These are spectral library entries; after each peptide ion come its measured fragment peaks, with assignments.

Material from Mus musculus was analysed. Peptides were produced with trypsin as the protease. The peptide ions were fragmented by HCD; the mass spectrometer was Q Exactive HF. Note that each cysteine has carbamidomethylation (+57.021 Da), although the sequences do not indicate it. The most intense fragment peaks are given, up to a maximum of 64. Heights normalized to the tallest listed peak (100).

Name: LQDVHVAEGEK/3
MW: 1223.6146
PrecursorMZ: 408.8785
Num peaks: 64
120.081 22
129.066 9
129.102 100 y(1)-H2O
130.086 46 y(1)-NH3
131.118 13
136.076 25
143.118 59
147.112 66 y(1)
158.092 13
159.112 33
169.133 11
171.112 22
173.128 9
175.118 66
183.112 10
187.107 17
197.127 24
201.123 9
214.902 10
214.928 34
215.138 26
225.122 12 b(2)-NH3
226.155 9
227.157 10
237.134 15
240.136 9
244.092 10
254.149 9
258.145 10 y(2)-H2O
262.103 29
279.133 12
280.136 23
291.166 8
301.663 15
303.177 26
304.163 10
309.140 39
333.175 19 y(3)
346.183 37
351.695 10
352.157 13
385.195 34 y(7)^2+
390.227 11
416.261 13
431.232 9
434.730 11 y(8)^2+
435.201 10
445.252 13
462.215 10 y(4)
463.188 15
492.245 9 y(9)^2+
533.255 33 y(5)
547.268 14 y(10)-H2O^2+
547.760 33 y(10)-NH3^2+
562.258 10
574.294 19
576.293 16
588.372 9
619.318 10
632.322 28 y(6)
633.313 12
647.335 36
703.337 19
769.384 9 y(7)
Confidence: 99%